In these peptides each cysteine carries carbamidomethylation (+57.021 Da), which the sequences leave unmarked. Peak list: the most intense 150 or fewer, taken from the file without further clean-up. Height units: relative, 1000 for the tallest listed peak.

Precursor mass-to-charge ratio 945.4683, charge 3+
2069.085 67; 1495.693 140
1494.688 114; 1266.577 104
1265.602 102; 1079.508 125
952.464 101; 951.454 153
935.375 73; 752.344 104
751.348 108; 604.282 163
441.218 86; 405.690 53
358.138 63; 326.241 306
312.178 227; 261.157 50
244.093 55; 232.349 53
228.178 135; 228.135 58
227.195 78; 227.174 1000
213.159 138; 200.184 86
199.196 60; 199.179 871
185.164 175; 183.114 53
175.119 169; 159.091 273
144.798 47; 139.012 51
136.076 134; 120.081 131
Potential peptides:
  VLLLNNEEQGMVTQWQSLFYEHR (99%)
PTMs: none | Monoisotopic mass: 2833.3857 Da | Error: -0.9 ppm | Neutral mass: 2833.383 Da | Order not fixed by the main ion series: V1-L2, L4-V12, T13-Q14, S17-L18
Interpreted peaks: 120.08 imm. F; 136.08 imm. Y; 159.09 imm. W; 175.12 y1; 185.16 a2; 199.18 int LL-CO; 200.18 int LL-CO isotope; 213.16 b2; 227.17 int LL; 228.14 int LN; 228.18 int LL isotope; 244.09 int NE; 261.16 int LF; 312.18 y2; 326.24 b3; 441.22 y3; 604.28 y4; 751.35 y5; 951.45 y7; 952.46 y7 isotope; 1079.51 y8; 1265.60 y9; 1494.69 y11; 1495.69 y11 isotope

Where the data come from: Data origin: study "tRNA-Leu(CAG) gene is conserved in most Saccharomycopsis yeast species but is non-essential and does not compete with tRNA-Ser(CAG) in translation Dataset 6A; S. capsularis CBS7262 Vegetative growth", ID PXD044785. Biological source: Saccharomycopsis capsularis. Cells scraped from YPD agar; Preomics iST lysis, LysC/trypsin digestion, optional iST column fractionation; C18 nanoLC (60 min for fractions, 180 min for whole lysate) on Q Exactive, DDA top-12 HCD. Experimental condition: strain: CBS7262; material: cells; time: vegetative growth, 3 days; medium: YPD agar. Peptides were produced with trypsin as the protease. MS instrument: Q Exactive | fragmentation: HCD.